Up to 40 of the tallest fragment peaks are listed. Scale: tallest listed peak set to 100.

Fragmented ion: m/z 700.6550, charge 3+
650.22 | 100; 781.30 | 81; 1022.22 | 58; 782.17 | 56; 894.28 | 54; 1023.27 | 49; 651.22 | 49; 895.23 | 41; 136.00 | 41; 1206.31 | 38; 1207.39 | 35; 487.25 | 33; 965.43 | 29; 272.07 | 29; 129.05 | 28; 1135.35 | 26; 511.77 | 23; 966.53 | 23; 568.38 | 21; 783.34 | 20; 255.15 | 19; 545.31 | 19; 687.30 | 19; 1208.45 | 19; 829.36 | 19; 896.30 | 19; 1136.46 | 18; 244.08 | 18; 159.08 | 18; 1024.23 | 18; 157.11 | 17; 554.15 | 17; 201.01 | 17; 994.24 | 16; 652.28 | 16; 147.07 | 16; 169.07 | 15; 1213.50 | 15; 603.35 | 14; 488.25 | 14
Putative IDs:
1) YDEHGSFGELALMYNTPR	0.99
Modifications: none
Share of listed intensity explained: 59%
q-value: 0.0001
Species: Xenopus laevis
Ion assignments:
650.22 | 100 (y5); 781.30 | 81 (y6); 1022.22 | 58 (b9); 782.17 | 56 (?); 894.28 | 54 (y7); 1023.27 | 49 (?); 651.22 | 49 (y5 isotope); 895.23 | 41 (?); 136.00 | 41 (Imm-Y); 1206.31 | 38 (b11); 1207.39 | 35 (?); 487.25 | 33 (y4); 965.43 | 29 (y8); 272.07 | 29 (y2); 129.05 | 28 (?); 1135.35 | 26 (b10); 511.77 | 23 (b9++); 966.53 | 23 (y8 isotope); 568.38 | 21 (b10++); 783.34 | 20 (?); 255.15 | 19 (?); 545.31 | 19 (b4); 687.30 | 19 (?); 1208.45 | 19 (?); 829.36 | 19 (?); 896.30 | 19 (?); 1136.46 | 18 (b10 isotope); 244.08 | 18 (y4++); 159.08 | 18 (?); 1024.23 | 18 (?); 157.11 | 17 (y1-H2O); 554.15 | 17 (?); 201.01 | 17 (?); 994.24 | 16 (?); 652.28 | 16 (?); 147.07 | 16 (?); 169.07 | 15 (?); 1213.50 | 15 (?); 603.35 | 14 (?); 488.25 | 14 (y4 isotope)

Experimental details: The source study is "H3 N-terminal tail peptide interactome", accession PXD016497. The origin of the sample is Xenopus laevis. The sample: material: egg extract; extract: biotinylated H3.3 N-terminal tail peptide pull-down, streptavidin beads. Proteolysis was carried out with trypsin. Fragmentation was carried out by HCD, with Orbitrap Fusion as the instrument. Fragment masses are of low resolution, good to about 0.5 m/z.